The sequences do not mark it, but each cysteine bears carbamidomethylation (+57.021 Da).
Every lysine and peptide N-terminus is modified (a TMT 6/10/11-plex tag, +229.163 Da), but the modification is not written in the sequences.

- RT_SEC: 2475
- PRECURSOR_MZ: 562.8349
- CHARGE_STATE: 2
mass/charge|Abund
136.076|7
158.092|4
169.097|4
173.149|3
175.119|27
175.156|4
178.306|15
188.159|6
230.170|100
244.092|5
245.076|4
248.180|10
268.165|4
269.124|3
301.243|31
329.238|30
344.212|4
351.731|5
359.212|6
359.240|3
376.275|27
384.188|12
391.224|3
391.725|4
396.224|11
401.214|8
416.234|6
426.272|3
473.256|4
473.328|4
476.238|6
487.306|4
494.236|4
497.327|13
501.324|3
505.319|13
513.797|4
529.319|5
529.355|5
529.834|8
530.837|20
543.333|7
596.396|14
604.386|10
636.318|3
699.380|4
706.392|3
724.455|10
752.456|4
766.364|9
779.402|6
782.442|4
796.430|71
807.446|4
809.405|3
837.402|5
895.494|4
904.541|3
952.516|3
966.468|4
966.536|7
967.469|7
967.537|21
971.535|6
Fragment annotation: 175.12 y1, 401.21 y3, 699.38 y6, 796.43 y7, 329.24 b1, 497.33 b3, 596.40 b4, 724.46 b5, 158.09 y1-NH3, 384.19 y3-NH3, 779.40 y7-NH3, 301.24 a1, 268.17 PAV internal, 396.22 PAVQ internal, 230.17 tag ion
Matches:
#1 VPAVQPER - 0.98
Formula: C47[13C]4H86N13[15N]O14 | Matched intensity: 53% | Backbone bonds with an ion: 6 of 7 | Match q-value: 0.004 | Taxon: Mus musculus

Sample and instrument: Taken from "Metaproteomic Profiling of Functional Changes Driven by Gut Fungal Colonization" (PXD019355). Taxonomy: Mus musculus. Jejunal tissue lysed by bead-beating, trypsin digested, TMT 6-plex labelled, C18 nanoLC 120 min gradient, Orbitrap Fusion Lumos with MS2 and MS3 (SPS) acquisition. The sample: material: jejunal tissue. Digestion enzyme: trypsin. The instrument in this experiment was Orbitrap Fusion Lumos; ions were fragmented by HCD.